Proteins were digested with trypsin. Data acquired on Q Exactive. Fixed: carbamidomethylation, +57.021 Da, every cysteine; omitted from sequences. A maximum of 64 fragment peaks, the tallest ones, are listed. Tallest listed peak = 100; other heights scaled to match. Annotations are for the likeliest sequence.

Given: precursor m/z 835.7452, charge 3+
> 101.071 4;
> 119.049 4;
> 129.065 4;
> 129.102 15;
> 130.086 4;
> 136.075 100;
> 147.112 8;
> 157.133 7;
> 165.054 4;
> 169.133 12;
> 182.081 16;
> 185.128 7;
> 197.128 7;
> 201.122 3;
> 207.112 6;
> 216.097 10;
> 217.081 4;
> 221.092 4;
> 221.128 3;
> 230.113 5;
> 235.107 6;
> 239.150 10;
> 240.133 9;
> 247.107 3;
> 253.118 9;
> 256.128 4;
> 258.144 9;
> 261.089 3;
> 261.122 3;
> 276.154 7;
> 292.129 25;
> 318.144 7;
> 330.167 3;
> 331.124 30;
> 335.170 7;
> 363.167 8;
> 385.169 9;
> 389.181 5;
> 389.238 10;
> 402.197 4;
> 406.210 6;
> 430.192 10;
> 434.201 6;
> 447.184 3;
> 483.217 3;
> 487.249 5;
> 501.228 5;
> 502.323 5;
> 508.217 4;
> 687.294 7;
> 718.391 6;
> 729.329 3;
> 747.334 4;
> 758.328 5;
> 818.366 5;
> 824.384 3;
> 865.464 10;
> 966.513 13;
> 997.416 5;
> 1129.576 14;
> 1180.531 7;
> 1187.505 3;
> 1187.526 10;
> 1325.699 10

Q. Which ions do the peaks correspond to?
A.
ion	m/z
y1 +K	147.112
y2 +E	276.154
y3 +I	389.238
y4 +I	502.323
y6 +SE	718.391
y7 +F	865.464
y8 +T	966.513
y9 +Y	1129.576
y11 +PV	1325.699
b2 +AG	129.065
b3 +Y	292.129
b4 +A	363.167
b5 +A	434.201
b11	1180.531
y1-H2O	129.102
y1-NH3	130.086
y2-H2O	258.144
a2	101.071
a4	335.170
a5	406.210
internal PV-CO	169.133
internal PV	197.128
internal YA-CO	207.112
internal SE	217.081
internal GY	221.092
internal TQ	230.113
internal YA	235.107
internal ME	261.089
internal SEI	330.167
internal ETQK	487.249
imm. Y	136.075

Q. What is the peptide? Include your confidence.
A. AGYAAMETQKEPVYTFSEIIEK (prob. 99%)

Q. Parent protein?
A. SSD domain-containing protein (HMPREF9195_00401, A0AA87NNA2, Treponema medium), residues 599 to 620.

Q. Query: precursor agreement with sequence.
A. Computed m/z 835.7454, giving -0.3 ppm error.